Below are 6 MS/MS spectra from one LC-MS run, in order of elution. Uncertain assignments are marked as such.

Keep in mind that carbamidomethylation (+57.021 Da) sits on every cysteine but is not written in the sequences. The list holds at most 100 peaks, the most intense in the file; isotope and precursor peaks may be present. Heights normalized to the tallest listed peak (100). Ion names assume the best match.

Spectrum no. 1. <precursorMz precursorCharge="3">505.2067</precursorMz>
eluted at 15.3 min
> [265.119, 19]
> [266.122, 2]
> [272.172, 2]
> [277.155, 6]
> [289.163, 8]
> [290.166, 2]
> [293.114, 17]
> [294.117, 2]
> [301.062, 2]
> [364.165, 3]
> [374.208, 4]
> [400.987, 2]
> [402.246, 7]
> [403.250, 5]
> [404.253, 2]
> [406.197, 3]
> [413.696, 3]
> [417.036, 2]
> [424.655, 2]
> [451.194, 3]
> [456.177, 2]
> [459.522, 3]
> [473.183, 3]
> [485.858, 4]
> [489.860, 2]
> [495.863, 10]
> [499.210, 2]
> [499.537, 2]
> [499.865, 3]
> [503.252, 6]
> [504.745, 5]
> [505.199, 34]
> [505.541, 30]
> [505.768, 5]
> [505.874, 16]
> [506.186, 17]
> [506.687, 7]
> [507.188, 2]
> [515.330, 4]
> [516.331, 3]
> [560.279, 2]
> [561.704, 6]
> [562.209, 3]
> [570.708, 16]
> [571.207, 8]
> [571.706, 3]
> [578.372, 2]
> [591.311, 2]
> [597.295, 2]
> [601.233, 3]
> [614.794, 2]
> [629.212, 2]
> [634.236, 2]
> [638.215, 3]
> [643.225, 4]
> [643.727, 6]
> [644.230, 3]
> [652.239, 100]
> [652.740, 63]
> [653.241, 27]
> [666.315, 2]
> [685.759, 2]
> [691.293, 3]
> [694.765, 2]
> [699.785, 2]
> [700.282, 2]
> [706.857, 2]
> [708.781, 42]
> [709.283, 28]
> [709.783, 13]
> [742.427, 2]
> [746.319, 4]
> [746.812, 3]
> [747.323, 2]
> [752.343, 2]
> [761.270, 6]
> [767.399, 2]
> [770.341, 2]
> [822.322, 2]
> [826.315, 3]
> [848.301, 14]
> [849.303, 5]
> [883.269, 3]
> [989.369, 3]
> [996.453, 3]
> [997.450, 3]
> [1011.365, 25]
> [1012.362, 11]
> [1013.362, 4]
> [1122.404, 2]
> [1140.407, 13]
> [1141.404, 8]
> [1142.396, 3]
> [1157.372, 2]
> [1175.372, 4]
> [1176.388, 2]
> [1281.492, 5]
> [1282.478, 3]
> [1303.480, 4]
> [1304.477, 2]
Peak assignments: no ion series assigned
Rank 1: not identified

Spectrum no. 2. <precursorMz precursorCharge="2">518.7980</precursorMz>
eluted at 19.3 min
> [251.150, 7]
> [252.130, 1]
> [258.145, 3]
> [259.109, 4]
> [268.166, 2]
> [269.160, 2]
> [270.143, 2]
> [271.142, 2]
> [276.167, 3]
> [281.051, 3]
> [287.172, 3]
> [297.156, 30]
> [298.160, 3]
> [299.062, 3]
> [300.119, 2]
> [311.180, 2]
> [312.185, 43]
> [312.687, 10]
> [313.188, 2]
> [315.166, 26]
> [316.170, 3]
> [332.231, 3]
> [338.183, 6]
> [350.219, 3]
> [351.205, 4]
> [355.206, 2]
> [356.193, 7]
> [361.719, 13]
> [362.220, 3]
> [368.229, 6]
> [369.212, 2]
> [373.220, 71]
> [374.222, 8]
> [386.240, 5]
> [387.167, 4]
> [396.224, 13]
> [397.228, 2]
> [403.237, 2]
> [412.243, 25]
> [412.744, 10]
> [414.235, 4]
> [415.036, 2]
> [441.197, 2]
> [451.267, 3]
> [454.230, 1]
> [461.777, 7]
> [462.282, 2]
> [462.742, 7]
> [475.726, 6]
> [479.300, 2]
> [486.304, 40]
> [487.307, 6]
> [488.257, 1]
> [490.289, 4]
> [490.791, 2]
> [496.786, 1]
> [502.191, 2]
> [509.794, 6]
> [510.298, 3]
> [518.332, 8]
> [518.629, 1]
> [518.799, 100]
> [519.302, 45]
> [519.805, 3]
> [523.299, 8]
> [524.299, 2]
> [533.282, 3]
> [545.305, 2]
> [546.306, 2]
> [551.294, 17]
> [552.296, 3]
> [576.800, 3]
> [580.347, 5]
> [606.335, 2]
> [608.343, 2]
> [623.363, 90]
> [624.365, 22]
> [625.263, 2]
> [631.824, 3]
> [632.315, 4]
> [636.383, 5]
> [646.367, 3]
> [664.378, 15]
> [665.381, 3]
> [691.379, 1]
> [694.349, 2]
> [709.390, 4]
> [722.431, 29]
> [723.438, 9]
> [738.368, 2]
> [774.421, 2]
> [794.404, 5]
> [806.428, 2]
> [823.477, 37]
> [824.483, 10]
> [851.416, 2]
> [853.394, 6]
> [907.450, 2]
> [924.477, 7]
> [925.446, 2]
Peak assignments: y2 +TR (276.167), y3 +P (373.220), y4 +I (486.304), y5 +H (623.363), y5 2+ (312.185), y6 +V (722.431), y6 2+ (361.719), y7 +T (823.477), y7 2+ (412.243), y8 2+ +V (461.777), y9 2+ +G (490.289), b4 (315.166), b5 +V (414.235), b6 +H (551.294), b7 +I (664.378), y3-H2O (355.206), y3-NH3 (356.193), y5-NH3 (606.335), y7-H2O 2+ (403.237), b4-H2O (297.156), b5-H2O (396.224), b6-H2O (533.282), b7-H2O (646.367), a4 (287.172), a5 (386.240), a6 (523.299), a7 (636.383), parent-H2O 2+ (509.794), parent 2+ (518.799), internal-HI (251.150), internal-GVT (258.145), internal-TVH (338.183), internal-VHI (350.219), internal-TVHI (451.267), b4-H2O iso1 (298.160), y5 2+ iso1 (312.687), y5 2+ iso2 (313.188), b4 iso1 (316.170), y6 2+ iso1 (362.220), y3 iso1 (374.222), b5-H2O iso1 (397.228), y7 2+ iso1 (412.744), y8 2+ iso1 (462.282), y4 iso1 (487.307), y9 2+ iso1 (490.791), parent-H2O 2+ iso1 (510.298), parent 2+ iso1 (519.302), parent 2+ iso2 (519.805), a6 iso1 (524.299), b6 iso1 (552.296), y5 iso1 (624.365), b7 iso1 (665.381), y6 iso1 (723.438), y7 iso1 (824.483)
Rank 1: GGVTVHIPTR (0.99)
PTMs: none; Theoretical neutral mass: 1035.5825 Da; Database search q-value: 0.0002; Species: Myxococcus xanthus

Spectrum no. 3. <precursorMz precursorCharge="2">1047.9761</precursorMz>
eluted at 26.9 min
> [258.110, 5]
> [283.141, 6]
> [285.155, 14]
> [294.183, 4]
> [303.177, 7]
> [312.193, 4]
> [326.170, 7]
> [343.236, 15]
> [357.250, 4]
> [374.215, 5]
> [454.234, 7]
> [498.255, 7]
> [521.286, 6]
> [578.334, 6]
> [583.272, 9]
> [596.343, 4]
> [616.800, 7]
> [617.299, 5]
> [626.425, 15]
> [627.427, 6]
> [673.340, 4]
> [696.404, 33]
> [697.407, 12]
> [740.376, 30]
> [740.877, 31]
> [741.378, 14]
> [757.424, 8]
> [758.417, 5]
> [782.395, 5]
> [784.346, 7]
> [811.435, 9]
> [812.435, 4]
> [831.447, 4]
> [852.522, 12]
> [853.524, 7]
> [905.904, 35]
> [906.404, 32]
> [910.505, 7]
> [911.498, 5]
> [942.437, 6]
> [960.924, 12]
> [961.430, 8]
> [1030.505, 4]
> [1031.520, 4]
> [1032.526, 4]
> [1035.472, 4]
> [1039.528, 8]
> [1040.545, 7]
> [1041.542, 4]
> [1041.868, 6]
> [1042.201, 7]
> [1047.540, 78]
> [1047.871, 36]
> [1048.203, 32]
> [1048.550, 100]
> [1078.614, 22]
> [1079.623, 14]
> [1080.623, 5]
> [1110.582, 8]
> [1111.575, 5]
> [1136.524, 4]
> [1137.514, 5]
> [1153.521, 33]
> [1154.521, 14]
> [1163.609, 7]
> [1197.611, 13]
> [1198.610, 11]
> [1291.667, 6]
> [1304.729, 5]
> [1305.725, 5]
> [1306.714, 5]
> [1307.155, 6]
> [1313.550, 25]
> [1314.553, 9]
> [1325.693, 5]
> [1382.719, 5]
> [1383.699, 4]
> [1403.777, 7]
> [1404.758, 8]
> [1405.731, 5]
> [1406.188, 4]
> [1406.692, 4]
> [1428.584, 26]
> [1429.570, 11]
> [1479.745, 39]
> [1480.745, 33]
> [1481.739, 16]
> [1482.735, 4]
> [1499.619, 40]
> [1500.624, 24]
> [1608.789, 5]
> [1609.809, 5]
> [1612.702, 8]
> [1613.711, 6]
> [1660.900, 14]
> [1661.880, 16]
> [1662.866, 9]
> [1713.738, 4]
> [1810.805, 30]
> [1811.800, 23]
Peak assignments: y3 +GAR (303.177), y4 +A (374.215), y5 +F (521.286), y12 (1428.584), y13 +A (1499.619), y14 +I (1612.702), y15 +T (1713.738), y16 +P (1810.805), y16 2+ (905.904), b3 +GVQ (285.155), b6 +PTI (596.343), b8 +AD (782.395), b9 +C (942.437), b11 +PN (1153.521), b12 +C (1313.550), y17-H2O 2+ (960.924), b6-H2O (578.334), b11-NH3 (1136.524), internal-PTI-H2O (294.183), internal-PTI (312.193), internal-PTIAD (498.255), y16 2+ iso1 (906.404), y17-H2O 2+ iso1 (961.430), b11 iso1 (1154.521), b12 iso1 (1314.553), y13 iso1 (1500.624), y14 iso1 (1613.711), y16 iso1 (1811.800)
Rank 1: GVQPTIADCPNCNFFAGAR (0.99)
PTMs: only the fixed ones; Theoretical neutral mass: 2093.9411 Da; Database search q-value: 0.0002; Species: Myxococcus xanthus

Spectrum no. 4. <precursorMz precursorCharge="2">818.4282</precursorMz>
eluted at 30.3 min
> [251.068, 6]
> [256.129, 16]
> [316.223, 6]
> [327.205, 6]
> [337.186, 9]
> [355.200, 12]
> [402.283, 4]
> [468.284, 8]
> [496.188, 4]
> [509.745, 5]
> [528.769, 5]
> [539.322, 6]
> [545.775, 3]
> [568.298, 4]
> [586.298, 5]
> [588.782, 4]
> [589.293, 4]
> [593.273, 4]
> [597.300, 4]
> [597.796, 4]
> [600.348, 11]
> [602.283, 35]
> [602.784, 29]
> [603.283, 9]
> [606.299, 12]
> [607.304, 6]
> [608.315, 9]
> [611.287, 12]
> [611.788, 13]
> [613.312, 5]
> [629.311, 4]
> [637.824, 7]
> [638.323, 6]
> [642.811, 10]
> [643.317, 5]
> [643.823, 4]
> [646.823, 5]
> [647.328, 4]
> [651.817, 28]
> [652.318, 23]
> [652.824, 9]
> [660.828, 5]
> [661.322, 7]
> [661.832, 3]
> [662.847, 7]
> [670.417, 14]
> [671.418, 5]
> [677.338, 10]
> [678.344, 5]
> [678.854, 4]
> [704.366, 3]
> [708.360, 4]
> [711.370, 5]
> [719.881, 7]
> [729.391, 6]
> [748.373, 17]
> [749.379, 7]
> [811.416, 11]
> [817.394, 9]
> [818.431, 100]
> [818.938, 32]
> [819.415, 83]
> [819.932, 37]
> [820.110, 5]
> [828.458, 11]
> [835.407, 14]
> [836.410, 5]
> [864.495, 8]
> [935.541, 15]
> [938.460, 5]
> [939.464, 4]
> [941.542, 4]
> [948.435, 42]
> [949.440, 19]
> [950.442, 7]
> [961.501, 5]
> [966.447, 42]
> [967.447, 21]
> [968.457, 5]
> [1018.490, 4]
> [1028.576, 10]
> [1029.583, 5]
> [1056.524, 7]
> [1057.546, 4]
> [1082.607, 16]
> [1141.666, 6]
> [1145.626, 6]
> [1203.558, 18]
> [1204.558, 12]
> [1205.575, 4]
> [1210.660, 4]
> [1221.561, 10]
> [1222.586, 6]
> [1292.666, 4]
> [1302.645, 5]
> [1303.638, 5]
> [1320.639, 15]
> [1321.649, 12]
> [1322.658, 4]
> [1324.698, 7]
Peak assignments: y3 +IAL (316.223), y7 (670.417), b6 (606.299), b7 +A (677.338), b8 +A (748.373), b9 +S (835.407), b10 +M (966.447), b13 +PGT (1221.561), b13 2+ (611.287), b14 +V (1320.639), b14 2+ (660.828), b10-H2O (948.435), b13-H2O (1203.558), b13-H2O 2+ (602.283), b14-H2O (1302.645), b14-H2O 2+ (651.817), b15-H2O 2+ (708.360), parent 2+ (818.431), internal-PGT (256.129), internal-PGTV (355.200), internal-PGTVI (468.284), internal-PGTVIA (539.322), b13-H2O 2+ iso1 (602.784), b13-H2O 2+ iso2 (603.283), b6 iso1 (607.304), b13 2+ iso1 (611.788), b14-H2O 2+ iso1 (652.318), b14-H2O 2+ iso2 (652.824), y7 iso1 (671.418), b7 iso1 (678.344), b8 iso1 (749.379), parent 2+ iso1 (818.938), b9 iso1 (836.410), b10-H2O iso1 (949.440), b10-H2O iso2 (950.442), b10 iso1 (967.447), b10 iso2 (968.457), b13-H2O iso1 (1204.558), b14-H2O iso1 (1303.638), b14 iso1 (1321.649), b14 iso2 (1322.658)
Rank 1: ANPSHVAASMPGTVIAL (0.99)
PTMs: none; Theoretical neutral mass: 1634.8450 Da; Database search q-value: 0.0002; Species: Myxococcus xanthus

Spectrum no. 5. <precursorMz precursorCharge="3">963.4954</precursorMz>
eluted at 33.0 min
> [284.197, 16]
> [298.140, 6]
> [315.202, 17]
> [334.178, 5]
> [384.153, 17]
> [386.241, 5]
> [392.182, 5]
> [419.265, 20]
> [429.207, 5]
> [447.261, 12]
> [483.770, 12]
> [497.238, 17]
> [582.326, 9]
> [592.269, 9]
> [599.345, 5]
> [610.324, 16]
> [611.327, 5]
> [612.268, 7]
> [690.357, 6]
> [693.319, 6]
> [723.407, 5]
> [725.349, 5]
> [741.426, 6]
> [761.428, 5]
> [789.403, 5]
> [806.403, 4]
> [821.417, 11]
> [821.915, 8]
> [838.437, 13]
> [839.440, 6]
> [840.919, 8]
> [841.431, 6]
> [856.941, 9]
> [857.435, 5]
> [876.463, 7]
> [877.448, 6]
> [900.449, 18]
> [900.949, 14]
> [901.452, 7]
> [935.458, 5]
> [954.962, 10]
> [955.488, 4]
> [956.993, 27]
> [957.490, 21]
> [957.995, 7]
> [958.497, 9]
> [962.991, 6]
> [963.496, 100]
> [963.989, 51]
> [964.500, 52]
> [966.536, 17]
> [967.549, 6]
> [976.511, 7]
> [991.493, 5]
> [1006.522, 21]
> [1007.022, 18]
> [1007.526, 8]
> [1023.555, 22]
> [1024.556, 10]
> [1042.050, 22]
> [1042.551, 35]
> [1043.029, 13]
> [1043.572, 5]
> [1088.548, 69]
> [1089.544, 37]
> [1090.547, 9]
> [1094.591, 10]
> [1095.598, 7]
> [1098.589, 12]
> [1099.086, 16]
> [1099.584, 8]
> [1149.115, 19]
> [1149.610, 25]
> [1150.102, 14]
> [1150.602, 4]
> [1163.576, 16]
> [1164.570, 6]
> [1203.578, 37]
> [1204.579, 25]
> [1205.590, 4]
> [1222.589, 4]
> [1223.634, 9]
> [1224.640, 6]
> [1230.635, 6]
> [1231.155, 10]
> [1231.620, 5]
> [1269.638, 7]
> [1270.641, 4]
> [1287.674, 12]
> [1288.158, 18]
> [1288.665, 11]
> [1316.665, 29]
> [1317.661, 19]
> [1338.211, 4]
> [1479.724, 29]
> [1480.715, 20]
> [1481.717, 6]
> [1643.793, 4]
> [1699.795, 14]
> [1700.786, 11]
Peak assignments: y3 +PAK (315.202), y4 +A (386.241), y7 +AAA (599.345), y9 +AA (741.426), y12 +PGA (966.536), y12 2+ (483.770), y13 +G (1023.555), y14 +A (1094.591), y15 +E (1223.634), y19 2+ (821.417), y20 2+ +A (856.941), y21 2+ +S (900.449), y22 2+ +I (956.993), y23 2+ +V (1006.522), y24 2+ +A (1042.050), y25 2+ +L (1098.589), y26 2+ +T (1149.115), y27 2+ +Y (1230.635), y28 2+ +N (1287.674), b4 (429.207), b5 +Y (592.269), b6 +T (693.319), b7 +L (806.403), b8 +A (877.448), b9 +V (976.511), y7-NH3 (582.326), b3-NH3 (298.140), parent 3+ (963.496), internal-LAV (284.197), y19 2+ iso1 (821.915), y20 2+ iso1 (857.435), y21 2+ iso1 (900.949), y21 2+ iso2 (901.452), y22 2+ iso1 (957.490), y22 2+ iso2 (957.995), y22 2+ iso3 (958.497), y23 2+ iso1 (1007.022), y23 2+ iso2 (1007.526), y13 iso1 (1024.556), y24 2+ iso1 (1042.551), y14 iso1 (1095.598), y25 2+ iso1 (1099.086), y25 2+ iso2 (1099.584), y26 2+ iso1 (1149.610), y26 2+ iso2 (1150.102), y26 2+ iso3 (1150.602), y15 iso1 (1224.640)
Rank 1: TNVNYTLAVISAPEAVEAGPGAAAAAAAPAK with a sodium ion in place of a proton (+21.982 Da); the site is not settled (0.90)
Species: Myxococcus xanthus

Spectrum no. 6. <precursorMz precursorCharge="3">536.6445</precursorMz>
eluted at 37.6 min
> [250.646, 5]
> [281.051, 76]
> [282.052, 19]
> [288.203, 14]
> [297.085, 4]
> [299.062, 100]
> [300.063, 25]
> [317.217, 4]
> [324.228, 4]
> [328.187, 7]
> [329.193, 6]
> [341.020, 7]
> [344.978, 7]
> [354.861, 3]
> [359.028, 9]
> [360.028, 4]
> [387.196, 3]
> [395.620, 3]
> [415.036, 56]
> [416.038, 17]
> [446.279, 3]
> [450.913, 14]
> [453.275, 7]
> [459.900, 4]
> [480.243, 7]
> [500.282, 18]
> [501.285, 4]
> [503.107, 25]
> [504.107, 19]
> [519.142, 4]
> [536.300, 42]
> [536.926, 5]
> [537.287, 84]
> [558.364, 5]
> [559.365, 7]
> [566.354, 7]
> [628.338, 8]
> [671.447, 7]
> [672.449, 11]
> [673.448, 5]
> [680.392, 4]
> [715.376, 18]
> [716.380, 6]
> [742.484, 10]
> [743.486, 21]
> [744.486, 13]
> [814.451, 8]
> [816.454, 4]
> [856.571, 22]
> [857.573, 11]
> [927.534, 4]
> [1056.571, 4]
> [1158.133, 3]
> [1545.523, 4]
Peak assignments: y2 +LR (288.203), y4 +PD (500.282), y4 2+ (250.646), y5 +Q (628.338), y6 +S (715.376), y7 +V (814.451), y8 +I (927.534), y9 +E (1056.571), b7 (680.392), y4 iso1 (501.285), y6 iso1 (716.380)
Rank 1: AGVPLLEIVSQPDLR picked at isotope +1 (0.99)
PTMs: none; Theoretical neutral mass: 1605.9090 Da; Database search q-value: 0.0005; Species: Myxococcus xanthus

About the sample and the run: The sample was obtained from Myxococcus xanthus DK 1622. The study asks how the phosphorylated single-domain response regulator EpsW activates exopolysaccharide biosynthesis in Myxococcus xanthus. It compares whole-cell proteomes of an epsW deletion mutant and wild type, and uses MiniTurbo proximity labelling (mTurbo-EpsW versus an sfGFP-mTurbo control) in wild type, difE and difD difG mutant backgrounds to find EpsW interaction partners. Experimental condition: strain: DK1622 background; material: cells. The protease used was trypsin. Acquisition details: instrument Orbitrap Exploris 480, fragmentation HCD.